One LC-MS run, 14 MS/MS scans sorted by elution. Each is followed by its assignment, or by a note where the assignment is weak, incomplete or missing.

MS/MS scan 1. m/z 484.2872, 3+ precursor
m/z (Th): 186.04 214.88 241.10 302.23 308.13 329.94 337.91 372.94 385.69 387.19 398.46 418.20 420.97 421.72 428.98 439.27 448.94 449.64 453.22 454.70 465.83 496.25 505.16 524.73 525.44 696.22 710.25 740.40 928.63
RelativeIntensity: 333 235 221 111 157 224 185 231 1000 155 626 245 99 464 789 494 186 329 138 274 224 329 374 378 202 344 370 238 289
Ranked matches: no peptide assigned

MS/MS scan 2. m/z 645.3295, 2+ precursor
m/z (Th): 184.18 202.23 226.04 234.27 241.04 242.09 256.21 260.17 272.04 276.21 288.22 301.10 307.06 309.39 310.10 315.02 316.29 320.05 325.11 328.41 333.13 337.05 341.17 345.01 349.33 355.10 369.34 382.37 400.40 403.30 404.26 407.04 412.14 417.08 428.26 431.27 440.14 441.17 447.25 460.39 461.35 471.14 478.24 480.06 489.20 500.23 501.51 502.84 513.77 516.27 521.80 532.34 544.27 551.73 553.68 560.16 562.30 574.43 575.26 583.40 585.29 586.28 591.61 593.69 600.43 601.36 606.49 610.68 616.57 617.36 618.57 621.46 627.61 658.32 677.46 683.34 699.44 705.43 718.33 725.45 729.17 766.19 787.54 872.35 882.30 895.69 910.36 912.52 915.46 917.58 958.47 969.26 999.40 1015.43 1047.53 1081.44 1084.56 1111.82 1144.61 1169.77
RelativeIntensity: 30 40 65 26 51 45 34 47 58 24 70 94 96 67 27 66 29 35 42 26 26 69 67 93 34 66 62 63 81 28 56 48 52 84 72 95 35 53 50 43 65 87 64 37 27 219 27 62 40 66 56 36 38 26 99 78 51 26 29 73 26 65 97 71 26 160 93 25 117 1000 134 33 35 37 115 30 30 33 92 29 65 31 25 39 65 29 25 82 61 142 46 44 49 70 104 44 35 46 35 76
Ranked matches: unassigned

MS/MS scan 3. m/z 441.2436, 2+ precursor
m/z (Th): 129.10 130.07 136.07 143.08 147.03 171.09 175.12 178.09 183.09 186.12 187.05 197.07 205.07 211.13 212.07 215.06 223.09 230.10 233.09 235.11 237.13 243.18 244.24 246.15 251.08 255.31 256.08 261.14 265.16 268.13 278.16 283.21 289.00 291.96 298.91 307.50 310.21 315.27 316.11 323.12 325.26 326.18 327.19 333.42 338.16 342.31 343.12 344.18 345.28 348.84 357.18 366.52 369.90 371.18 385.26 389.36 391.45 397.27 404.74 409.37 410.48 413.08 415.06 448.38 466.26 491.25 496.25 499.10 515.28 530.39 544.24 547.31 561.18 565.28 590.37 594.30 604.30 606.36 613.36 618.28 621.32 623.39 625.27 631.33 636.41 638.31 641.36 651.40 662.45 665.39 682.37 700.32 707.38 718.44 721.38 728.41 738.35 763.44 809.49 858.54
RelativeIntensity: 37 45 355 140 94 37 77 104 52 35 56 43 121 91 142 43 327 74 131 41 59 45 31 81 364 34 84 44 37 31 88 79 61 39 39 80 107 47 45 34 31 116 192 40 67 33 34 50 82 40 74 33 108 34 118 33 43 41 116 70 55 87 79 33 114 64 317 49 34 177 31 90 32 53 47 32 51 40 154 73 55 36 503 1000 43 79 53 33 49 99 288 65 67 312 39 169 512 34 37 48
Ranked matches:
* YSTNAVVK (0.95)
Monoisotopic mass: 880.4654 Da
Precursor mass error: +8.2 ppm
Annotation: [(129.10, "y1-H2O"), (130.07, "y1-NH3"), (147.03, "y1"), (223.09, "a2"), (233.09, "b2-H2O"), (246.15, "y2"), (251.08, "b2"), (327.19, "y3-H2O"), (345.28, "y3"), (466.26, "b4"), (530.39, "y5"), (613.36, "y6-H2O"), (618.28, "b6-H2O"), (631.33, "y6"), (636.41, "b6"), (718.44, "y7")]

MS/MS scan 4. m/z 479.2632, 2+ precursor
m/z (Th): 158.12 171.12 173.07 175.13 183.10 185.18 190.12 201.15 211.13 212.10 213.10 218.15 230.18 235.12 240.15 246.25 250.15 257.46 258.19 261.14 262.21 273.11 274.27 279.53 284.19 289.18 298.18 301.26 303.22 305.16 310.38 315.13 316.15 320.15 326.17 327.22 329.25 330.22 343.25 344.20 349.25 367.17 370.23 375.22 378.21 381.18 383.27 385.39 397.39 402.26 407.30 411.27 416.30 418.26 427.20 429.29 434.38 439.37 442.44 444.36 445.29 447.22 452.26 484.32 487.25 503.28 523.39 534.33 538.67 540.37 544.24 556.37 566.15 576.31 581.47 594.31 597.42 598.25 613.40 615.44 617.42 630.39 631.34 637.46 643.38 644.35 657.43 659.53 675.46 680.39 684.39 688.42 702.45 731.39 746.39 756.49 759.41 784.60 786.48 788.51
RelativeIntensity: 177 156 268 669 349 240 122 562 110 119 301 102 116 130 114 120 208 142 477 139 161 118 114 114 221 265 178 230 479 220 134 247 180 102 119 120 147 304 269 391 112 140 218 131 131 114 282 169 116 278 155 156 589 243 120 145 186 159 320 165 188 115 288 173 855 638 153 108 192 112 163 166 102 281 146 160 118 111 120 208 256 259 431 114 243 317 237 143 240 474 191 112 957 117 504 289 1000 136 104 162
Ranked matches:
* NSLSNVPAR (0.90)
Monoisotopic mass: 956.5039 Da
Precursor mass error: +8.2 ppm
Annotation: [(175.13, "y1"), (185.18, "b2-NH3"), (246.25, "y2"), (298.18, "b3-NH3"), (315.13, "b3"), (343.25, "y3"), (402.26, "b4"), (442.44, "y4"), (556.37, "y5"), (615.44, "b6"), (643.38, "y6"), (756.49, "y7")]

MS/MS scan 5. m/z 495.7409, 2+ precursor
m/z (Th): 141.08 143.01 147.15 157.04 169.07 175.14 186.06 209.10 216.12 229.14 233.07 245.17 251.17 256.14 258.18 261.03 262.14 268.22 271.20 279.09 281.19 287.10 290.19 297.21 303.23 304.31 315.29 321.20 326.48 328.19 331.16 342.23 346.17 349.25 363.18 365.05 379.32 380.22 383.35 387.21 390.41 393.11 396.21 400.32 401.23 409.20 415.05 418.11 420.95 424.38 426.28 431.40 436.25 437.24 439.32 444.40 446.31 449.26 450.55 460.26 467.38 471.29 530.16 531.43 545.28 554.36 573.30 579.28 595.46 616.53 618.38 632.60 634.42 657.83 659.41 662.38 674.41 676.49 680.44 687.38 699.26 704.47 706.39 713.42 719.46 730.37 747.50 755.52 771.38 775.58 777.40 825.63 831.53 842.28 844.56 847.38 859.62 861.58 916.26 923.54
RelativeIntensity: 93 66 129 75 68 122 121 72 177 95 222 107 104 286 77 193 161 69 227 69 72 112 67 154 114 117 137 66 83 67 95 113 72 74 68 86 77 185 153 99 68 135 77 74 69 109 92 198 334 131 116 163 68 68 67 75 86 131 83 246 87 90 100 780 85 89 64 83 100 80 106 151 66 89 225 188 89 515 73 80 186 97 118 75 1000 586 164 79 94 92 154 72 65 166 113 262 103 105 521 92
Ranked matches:
* MEAQNLER (0.85)
* other (0.15)
Monoisotopic mass: 989.4600 Da
Precursor mass error: +7.3 ppm
Annotation: [(175.14, "y1"), (233.07, "a2"), (261.03, "b2"), (304.31, "y2"), (400.32, "y3-NH3"), (460.26, "b4"), (531.43, "y4"), (659.41, "y5"), (687.38, "b6"), (713.42, "y6-NH3"), (730.37, "y6"), (859.62, "y7")]

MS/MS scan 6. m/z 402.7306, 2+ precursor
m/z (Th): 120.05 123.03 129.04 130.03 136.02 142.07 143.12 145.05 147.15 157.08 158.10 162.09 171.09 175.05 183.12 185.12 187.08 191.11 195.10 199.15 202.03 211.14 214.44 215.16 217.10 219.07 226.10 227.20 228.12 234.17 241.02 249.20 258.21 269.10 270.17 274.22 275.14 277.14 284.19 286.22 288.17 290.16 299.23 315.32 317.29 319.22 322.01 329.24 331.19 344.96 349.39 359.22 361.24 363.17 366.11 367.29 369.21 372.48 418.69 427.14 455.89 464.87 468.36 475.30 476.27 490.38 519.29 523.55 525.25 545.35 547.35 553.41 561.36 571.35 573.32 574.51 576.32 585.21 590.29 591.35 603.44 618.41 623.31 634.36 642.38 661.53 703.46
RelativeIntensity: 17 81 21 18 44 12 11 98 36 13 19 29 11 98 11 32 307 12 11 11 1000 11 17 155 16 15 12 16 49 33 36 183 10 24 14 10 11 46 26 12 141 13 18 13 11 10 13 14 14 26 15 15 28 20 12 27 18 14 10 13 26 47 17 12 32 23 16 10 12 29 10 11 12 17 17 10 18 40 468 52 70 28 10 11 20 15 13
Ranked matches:
* TLNLESK (0.95)
Monoisotopic mass: 803.4389 Da
Precursor mass error: +9.6 ppm
Annotation: [(129.04, "y1-H2O"), (147.15, "y1"), (187.08, "a2"), (215.16, "b2"), (234.17, "y2"), (363.17, "y3"), (476.27, "y4"), (590.29, "y5"), (591.35, "y5 isotope")]

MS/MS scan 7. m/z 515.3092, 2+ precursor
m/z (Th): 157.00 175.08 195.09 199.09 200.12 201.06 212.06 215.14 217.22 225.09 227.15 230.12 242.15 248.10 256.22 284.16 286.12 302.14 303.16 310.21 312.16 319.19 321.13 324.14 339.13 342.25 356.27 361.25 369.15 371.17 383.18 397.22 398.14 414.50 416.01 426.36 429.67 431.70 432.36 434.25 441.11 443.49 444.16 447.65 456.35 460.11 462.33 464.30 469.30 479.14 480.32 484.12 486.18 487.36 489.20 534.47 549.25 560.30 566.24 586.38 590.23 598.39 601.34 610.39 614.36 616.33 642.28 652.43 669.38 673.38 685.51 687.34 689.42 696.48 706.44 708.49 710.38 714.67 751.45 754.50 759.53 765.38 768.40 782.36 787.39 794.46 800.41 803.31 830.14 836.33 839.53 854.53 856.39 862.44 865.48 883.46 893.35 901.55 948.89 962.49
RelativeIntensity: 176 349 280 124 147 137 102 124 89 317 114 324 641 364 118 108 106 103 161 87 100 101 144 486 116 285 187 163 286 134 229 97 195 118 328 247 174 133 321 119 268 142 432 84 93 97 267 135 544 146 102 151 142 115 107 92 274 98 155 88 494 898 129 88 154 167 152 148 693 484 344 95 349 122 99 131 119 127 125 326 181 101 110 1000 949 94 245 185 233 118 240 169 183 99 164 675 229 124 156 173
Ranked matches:
* RNVVEALTK (0.90)
Monoisotopic mass: 1028.5978 Da
Precursor mass error: +5.8 ppm
Annotation: [(248.10, "y2"), (342.25, "a3"), (361.25, "y3"), (432.36, "y4"), (469.30, "b4"), (598.39, "b5"), (669.38, "b6"), (759.53, "y7"), (782.36, "b7"), (865.48, "b8-H2O"), (883.46, "b8")]

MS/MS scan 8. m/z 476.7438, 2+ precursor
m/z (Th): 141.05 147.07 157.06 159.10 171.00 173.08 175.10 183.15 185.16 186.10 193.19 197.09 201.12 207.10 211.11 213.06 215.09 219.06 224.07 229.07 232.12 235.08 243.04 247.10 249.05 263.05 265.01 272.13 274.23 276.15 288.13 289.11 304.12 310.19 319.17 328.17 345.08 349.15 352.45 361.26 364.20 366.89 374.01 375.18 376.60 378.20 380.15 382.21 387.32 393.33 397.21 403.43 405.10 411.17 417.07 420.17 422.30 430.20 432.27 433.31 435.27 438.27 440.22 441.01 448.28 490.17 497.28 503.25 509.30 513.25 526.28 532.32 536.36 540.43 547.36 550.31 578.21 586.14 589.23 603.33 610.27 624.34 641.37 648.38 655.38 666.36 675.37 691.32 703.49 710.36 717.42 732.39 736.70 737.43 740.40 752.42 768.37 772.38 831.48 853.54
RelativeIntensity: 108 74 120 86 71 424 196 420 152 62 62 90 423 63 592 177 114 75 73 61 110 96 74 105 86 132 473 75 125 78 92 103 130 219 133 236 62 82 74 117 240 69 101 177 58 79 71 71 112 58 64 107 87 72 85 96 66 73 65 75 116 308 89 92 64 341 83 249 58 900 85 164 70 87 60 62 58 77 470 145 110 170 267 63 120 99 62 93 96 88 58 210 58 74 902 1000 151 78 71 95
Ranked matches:
* SLYVDAER (0.98)
Monoisotopic mass: 951.4662 Da
Precursor mass error: +7.2 ppm
Annotation: [(157.06, "y1-H2O"), (173.08, "a2"), (175.10, "y1"), (183.15, "b2-H2O"), (201.12, "b2"), (304.12, "y2"), (364.20, "b3"), (375.18, "y3"), (433.31, "y7^2"), (490.17, "y4"), (550.31, "a5"), (578.21, "b5"), (589.23, "y5"), (752.42, "y6")]

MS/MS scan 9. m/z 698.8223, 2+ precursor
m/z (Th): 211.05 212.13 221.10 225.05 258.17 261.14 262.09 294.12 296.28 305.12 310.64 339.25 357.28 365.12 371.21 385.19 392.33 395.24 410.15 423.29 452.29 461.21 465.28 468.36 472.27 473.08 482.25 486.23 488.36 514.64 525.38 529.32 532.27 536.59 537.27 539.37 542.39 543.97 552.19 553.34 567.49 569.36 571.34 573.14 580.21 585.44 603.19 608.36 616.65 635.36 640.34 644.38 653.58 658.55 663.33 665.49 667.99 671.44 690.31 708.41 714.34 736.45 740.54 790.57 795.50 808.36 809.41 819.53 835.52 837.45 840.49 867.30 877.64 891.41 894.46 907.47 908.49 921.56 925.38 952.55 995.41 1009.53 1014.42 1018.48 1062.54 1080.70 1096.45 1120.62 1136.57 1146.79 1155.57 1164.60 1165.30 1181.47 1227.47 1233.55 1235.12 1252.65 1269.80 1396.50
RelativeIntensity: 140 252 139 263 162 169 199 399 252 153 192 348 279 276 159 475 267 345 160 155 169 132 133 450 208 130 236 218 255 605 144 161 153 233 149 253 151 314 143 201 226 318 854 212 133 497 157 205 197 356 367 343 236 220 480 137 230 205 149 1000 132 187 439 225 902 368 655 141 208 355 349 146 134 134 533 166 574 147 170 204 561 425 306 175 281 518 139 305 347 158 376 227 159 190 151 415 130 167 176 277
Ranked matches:
* QLC[Carbamidomethyl]TGEHGFGYK (0.98)
Monoisotopic mass: 1395.6241 Da
Precursor mass error: +4.2 ppm
Annotation: [(385.19, "b3-NH3"), (486.23, "b4-NH3"), (532.27, "a5"), (542.39, "b5-H2O"), (553.34, "y5-H2O"), (571.34, "y5"), (708.41, "y6"), (808.36, "b7-H2O"), (809.41, "b7-NH3"), (837.45, "y7"), (894.46, "y8"), (995.41, "y9"), (1155.57, "y10"), (1233.55, "b11-NH3")]

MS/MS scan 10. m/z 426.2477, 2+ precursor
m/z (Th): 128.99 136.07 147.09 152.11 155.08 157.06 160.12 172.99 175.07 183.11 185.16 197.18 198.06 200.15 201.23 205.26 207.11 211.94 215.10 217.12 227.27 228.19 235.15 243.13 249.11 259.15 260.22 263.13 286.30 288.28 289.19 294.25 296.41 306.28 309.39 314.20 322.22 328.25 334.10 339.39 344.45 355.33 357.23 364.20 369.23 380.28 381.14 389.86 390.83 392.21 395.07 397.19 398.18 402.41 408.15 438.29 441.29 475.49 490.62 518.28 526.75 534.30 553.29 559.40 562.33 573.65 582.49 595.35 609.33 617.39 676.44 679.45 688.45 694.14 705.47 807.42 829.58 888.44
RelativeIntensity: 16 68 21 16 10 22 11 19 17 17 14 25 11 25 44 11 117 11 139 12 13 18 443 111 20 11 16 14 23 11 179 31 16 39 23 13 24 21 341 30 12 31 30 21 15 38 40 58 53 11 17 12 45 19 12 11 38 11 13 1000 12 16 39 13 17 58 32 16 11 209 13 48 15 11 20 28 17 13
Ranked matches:
* YAVPVFR (0.65)
* other (0.35)
Annotation: [(157.06, "y1-H2O"), (207.11, "a2"), (235.15, "b2"), (306.28, "a3"), (309.39, "y5^2"), (322.22, "y2"), (334.10, "b3"), (518.28, "y4"), (617.39, "y5")]

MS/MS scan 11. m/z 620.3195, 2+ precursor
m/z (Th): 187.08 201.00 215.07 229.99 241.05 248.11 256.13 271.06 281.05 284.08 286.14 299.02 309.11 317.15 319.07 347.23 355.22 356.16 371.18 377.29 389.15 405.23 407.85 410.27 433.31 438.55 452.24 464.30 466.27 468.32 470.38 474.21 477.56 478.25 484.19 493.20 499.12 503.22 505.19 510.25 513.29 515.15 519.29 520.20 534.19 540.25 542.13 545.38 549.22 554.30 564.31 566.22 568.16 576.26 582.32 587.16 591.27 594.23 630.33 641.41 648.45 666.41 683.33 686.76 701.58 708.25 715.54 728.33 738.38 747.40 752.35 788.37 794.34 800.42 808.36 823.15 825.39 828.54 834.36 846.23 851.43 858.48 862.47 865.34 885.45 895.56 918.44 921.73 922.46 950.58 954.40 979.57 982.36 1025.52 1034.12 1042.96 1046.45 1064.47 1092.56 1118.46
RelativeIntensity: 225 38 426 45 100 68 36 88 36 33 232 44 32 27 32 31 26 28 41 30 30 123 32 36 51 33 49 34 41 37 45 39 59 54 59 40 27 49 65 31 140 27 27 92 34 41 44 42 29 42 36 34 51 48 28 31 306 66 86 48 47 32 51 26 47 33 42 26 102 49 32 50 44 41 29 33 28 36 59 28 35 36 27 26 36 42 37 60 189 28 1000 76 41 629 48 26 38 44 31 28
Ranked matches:
* TLAPEEFGFTK (0.70)
* other (0.30)
Annotation: [(187.08, "a2"), (215.07, "b2"), (248.11, "y2"), (286.14, "b3"), (355.22, "a4"), (452.24, "y4"), (513.29, "y9^2"), (728.33, "y6"), (788.37, "b7"), (954.40, "y8"), (1025.52, "y9")]

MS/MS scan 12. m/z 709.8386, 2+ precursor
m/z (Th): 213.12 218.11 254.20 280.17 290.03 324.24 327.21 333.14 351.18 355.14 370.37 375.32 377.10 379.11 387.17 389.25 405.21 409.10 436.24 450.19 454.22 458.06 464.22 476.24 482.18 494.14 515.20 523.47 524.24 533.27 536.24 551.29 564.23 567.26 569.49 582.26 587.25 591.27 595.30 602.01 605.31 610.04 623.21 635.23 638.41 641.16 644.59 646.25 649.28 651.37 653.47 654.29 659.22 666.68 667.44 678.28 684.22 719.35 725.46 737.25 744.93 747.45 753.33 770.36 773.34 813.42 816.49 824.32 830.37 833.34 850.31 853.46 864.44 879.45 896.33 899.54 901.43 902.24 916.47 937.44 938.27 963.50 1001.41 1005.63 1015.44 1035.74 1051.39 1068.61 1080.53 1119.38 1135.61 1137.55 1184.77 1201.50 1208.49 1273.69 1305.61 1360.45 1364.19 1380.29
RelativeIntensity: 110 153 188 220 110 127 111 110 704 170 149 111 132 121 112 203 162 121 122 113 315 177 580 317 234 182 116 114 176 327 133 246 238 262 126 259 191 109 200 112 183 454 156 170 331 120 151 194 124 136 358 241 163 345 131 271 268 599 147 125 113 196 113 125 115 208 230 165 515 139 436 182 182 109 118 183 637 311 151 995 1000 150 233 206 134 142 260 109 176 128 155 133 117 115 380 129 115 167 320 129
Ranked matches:
* EAPAISMWEADAK (0.99)
Monoisotopic mass: 1417.6548 Da
Precursor mass error: +5.6 ppm
Annotation: [(218.11, "y2"), (280.17, "b3-H2O"), (333.14, "y3"), (351.18, "b4-H2O"), (387.17, "y4-NH3"), (454.22, "a5"), (464.22, "b5-H2O"), (482.18, "b5"), (533.27, "y5"), (551.29, "b6-H2O"), (569.49, "b6"), (610.04, "y11^2"), (719.35, "y6"), (850.31, "y7"), (937.44, "y8"), (1015.44, "b9"), (1201.50, "b11")]

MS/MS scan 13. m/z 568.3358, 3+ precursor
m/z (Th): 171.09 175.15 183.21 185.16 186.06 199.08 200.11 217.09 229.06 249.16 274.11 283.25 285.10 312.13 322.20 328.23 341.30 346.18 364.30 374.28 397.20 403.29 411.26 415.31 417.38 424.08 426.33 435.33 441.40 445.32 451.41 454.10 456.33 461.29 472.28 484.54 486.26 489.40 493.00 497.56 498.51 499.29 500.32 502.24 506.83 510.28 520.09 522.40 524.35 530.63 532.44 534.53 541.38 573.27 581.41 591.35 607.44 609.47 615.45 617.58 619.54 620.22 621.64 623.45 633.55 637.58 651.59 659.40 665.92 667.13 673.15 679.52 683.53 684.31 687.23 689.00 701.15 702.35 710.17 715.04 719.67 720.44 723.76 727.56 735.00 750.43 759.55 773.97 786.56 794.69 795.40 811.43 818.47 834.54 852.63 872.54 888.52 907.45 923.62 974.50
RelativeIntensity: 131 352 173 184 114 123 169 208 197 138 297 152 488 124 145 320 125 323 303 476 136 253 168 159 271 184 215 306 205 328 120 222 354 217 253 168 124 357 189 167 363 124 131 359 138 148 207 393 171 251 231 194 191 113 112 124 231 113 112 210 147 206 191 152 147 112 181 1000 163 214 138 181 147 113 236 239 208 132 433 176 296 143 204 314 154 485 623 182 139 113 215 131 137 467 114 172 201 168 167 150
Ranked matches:
* VLHAVAQDPLTIVAGAK (0.80)
* other (0.20)
Annotation: [(185.16, "a2"), (328.23, "y4-H2O"), (346.18, "y4"), (403.29, "b4-H2O"), (435.33, "y9^2"), (445.32, "y5"), (493.00, "y10^2"), (591.35, "b6"), (659.40, "y7"), (679.52, "b13^2"), (715.04, "b14^2"), (834.54, "b8")]

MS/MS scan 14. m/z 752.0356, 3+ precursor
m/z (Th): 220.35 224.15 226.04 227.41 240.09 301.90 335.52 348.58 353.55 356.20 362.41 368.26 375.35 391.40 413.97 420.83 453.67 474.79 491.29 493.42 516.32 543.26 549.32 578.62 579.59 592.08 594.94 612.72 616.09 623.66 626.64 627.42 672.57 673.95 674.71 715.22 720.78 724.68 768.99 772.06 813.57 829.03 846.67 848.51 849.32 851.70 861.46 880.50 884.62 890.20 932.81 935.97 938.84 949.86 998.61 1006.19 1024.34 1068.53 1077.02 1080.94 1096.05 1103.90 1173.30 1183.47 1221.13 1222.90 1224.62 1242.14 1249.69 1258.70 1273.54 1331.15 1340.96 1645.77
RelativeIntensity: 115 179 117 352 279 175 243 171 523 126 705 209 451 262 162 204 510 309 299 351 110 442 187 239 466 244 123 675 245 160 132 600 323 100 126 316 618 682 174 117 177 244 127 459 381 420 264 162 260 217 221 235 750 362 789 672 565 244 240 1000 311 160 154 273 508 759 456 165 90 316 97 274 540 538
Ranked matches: no reliable match

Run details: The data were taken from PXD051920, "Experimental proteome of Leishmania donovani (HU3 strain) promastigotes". This sample is of Leishmania donovani origin. The peptides come from proteins digested with trypsin. Instrument for these spectra: LTQ Orbitrap Velos. MS2 resolution: low (0.5 m/z tolerance).